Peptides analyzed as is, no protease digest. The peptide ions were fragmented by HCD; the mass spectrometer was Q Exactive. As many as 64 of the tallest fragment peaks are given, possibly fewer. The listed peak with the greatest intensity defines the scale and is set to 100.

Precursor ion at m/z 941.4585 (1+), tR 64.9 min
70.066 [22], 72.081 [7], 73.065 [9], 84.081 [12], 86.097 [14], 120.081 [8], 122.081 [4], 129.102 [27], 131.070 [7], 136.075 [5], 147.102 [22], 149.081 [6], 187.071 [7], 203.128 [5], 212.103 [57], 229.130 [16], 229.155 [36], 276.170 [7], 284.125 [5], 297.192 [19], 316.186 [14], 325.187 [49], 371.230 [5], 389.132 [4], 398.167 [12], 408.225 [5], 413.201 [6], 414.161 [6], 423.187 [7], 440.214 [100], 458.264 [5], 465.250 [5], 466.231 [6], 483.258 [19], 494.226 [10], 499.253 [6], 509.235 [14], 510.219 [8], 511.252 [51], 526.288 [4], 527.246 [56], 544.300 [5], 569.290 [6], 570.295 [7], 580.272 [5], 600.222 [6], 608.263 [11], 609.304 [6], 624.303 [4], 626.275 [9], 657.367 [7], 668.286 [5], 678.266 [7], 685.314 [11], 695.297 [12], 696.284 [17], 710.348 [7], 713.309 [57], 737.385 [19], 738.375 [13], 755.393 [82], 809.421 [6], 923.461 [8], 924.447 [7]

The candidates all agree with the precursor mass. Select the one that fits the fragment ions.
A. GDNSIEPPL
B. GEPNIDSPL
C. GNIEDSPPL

GEPNIDSPL, candidate B.

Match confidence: near certain
Ion assignments: Imm-P at 70.066, Imm-L/I at 86.097, b2 at 187.071, int. PN at 212.103, y2 at 229.155, b3 at 284.125, y3 at 316.186, int. PNI at 325.187, b4 at 398.167, y4-H2O at 413.201, int. PNID at 440.214, a5 at 483.258, b5-NH3 at 494.226, b5 at 511.252, y5-H2O at 526.288, int. PNIDS at 527.246, y5 at 544.300, b6-H2O at 608.263, int. PNIDSP at 624.303, b6 at 626.275, a7 at 685.314, b7-H2O at 695.297, b7-NH3 at 696.284, b7 at 713.309, y7-H2O at 737.385, y7 at 755.393